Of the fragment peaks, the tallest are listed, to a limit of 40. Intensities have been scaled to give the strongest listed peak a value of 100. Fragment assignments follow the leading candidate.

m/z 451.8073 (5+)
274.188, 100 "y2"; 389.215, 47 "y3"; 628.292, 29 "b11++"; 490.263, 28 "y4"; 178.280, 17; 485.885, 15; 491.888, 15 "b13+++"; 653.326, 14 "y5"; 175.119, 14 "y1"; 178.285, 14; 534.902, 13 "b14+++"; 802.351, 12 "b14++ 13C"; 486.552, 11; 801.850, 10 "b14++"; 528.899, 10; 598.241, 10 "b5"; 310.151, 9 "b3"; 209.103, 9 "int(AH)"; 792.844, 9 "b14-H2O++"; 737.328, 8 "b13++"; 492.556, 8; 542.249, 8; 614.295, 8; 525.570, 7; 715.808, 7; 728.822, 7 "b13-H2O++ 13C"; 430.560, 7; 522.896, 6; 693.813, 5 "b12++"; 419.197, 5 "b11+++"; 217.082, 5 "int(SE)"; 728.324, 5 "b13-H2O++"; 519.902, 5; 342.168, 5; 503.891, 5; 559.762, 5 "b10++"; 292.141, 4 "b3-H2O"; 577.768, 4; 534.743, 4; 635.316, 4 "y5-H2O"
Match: TAHQC(cam)IQAHAHMSEYTDVR - 99%
Monoisotopic mass: 2254.0008 Da; Matched intensity: 72%; Bonds covered: 11 of 18; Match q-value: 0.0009; Order not fixed by the main ion series: T1-H3, Q4-C5, I6-A10

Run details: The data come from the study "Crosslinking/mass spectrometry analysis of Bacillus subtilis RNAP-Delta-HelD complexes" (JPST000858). Conditions of this sample: organism: Bacillus subtilis; material: purified RNA polymerase complex; genotype: RNAP from helD and rpoE (delta) deletion strain; treatment: none (RNAP alone); extract: SEC-enriched crosslinked peptides; fraction: SEC fraction 9. Protease: trypsin. The instrument was Orbitrap Fusion Lumos.